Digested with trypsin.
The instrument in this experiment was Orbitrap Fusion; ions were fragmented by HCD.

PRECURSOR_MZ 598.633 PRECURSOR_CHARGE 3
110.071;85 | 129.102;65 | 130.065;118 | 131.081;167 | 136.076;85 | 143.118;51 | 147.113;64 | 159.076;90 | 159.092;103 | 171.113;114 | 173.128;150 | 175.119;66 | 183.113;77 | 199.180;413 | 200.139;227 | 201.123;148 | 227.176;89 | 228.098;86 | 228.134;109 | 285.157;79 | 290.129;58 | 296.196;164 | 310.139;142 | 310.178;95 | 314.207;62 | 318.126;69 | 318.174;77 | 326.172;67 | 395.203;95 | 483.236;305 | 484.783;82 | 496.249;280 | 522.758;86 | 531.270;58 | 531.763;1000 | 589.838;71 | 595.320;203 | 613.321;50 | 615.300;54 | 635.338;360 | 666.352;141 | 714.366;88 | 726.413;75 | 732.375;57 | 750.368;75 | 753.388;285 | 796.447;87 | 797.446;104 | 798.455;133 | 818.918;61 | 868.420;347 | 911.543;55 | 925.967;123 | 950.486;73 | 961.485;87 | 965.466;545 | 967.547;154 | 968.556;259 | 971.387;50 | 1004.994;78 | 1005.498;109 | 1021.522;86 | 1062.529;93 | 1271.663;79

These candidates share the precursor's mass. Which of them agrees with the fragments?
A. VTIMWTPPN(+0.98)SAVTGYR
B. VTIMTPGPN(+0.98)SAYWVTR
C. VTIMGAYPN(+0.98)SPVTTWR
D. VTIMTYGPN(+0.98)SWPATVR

Candidate A.

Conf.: 0.99
Peaks accounted for: 131.081 -> int SA-28, 136.076 -> immonium Y, 143.118 -> int AV-28, 159.076 -> int SA, 159.092 -> immonium W, 171.113 -> int AV, 173.128 -> a2, 175.119 -> y1, 183.113 -> b2-18, 201.123 -> b2, 296.196 -> b3-18, 310.139 -> int PPN(+0.98), 314.207 -> b3, 318.126 -> int MW, 395.203 -> y3, 483.236 -> y9^2+, 496.249 -> y4, 522.758 -> y10-18^2+, 531.763 -> y10^2+, 595.320 -> y5, 613.321 -> b5-18, 666.352 -> y6, 714.366 -> b6-18, 732.375 -> b6, 753.388 -> y7, 868.420 -> y8, 965.466 -> y9, 1062.529 -> y10